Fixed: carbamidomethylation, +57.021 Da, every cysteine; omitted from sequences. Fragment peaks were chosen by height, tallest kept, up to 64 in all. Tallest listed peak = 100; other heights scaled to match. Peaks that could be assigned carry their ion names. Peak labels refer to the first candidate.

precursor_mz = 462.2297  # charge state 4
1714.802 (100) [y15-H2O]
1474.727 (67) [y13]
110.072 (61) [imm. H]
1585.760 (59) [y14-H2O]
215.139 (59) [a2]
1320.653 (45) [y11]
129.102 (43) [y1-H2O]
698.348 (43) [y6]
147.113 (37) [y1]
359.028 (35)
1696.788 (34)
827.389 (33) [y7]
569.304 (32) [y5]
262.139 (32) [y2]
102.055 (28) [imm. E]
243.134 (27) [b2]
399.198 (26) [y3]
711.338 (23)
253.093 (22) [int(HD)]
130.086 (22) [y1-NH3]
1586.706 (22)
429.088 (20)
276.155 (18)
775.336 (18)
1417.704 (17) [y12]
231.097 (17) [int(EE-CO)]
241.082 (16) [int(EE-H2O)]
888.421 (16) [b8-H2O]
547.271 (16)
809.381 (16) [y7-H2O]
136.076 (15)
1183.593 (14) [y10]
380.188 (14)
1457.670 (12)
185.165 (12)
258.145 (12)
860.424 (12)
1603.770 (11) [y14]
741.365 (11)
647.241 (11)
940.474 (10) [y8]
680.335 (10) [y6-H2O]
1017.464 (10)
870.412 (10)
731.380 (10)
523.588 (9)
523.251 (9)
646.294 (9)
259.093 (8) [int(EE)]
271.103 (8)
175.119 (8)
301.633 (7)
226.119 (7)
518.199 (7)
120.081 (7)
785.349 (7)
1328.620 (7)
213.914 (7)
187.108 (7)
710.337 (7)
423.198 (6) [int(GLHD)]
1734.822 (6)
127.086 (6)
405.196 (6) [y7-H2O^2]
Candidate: LEEGPHDKLEEGLHDK
Certainty: 99%
PTMs: none | Calculated monoisotopic mass: 1844.8905 Da | Explained intensity: 67% | Backbone bonds with an ion: 12 of 15 | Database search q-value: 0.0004 | Protein match: MGC86518 protein (serpinf2.S, Q66IN0) | Location: 237-252 | Species: Xenopus laevis | Observed mass: 1844.890 Da | Stretches of unproven order: L1-E2, D7-K8, G12-L13

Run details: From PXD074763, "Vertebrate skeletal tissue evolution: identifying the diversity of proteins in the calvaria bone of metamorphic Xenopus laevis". Sample source (organism): Xenopus laevis. The study characterises the protein composition of calvaria (frontoparietal) bone from metamorphic Xenopus laevis tadpoles, to compare variation between sister proteins produced by gene duplication. Bone matrix proteins were extracted sequentially with guanidine (E1) and then EDTA (E2) and analysed by shotgun proteomics. The sample: material: calvaria bone (frontoparietal); time: stage NF60 (metamorphic tadpole). The protein sample was treated with trypsin for digestion. Source instrument: Q Exactive HF-X. Peaks come from MaxQuant's processed lists, in which most multiply charged fragments are given as 1+.